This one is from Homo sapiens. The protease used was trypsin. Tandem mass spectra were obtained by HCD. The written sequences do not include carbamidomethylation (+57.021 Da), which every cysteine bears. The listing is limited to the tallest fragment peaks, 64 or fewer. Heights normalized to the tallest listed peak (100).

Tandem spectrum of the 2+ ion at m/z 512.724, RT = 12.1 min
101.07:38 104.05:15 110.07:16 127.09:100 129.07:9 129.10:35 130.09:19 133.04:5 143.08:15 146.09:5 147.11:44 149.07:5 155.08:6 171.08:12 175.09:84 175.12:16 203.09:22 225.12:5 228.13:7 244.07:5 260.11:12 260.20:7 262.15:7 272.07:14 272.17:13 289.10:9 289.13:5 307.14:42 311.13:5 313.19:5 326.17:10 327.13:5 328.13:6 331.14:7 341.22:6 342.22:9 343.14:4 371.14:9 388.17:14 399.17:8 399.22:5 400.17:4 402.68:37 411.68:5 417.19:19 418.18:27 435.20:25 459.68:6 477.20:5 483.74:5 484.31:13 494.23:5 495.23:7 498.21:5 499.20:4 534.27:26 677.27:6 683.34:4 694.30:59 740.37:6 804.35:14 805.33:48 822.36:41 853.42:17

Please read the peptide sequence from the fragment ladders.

The neutral mass calculated from the precursor m/z 512.724 and charge 2+ is 1023.433 Da.

Beginning at water plus a proton (19.018), read the y ions from the C-terminus:
y1 147.11: +128.09 = K
y2 307.14: +160.03 = C(+57.02)
y3 435.20: +128.06 = Q
y4 534.27: +99.07 = V
y5 694.30: +160.03 = C(+57.02)
y6 822.36: +128.06 = Q
Going from the last y ion to the whole peptide (MH+): 202.08 = perhaps A + M, or T + T (order unknown)

We read the b series from the N-terminus, starting from a proton (1.007):
b2 203.09: +202.08 = perhaps A + M, or T + T (order unknown)
b3 331.14: +128.05 = Q

Result: [202.08 Da]QCVQCK, incomplete where a mass is shown.

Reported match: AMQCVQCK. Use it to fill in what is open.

AM accounts for the 202.08 gap (calc. 202.078).
The peptide's calculated mass is 1023.430 Da.

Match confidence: 99%
Assignments: 101.07 -> immonium Q, 104.05 -> immonium M, 129.10 -> y1-H2O, 130.09 -> y1-NH3, 133.04 -> immonium C(cam), 147.11 -> y1, 175.09 -> a2, 203.09 -> b2, 228.13 -> int(VQ), 260.11 -> int(MQ), 289.10 -> int(QC), 289.13 -> y2-H2O, 307.14 -> y2, 331.14 -> b3, 388.17 -> int(QCV), 411.68 -> y6^2+, 417.19 -> y3-H2O, 418.18 -> y3-NH3, 435.20 -> y3, 477.20 -> y7^2+, 534.27 -> y4, 677.27 -> y5-NH3, 694.30 -> y5, 805.33 -> y6-NH3, 822.36 -> y6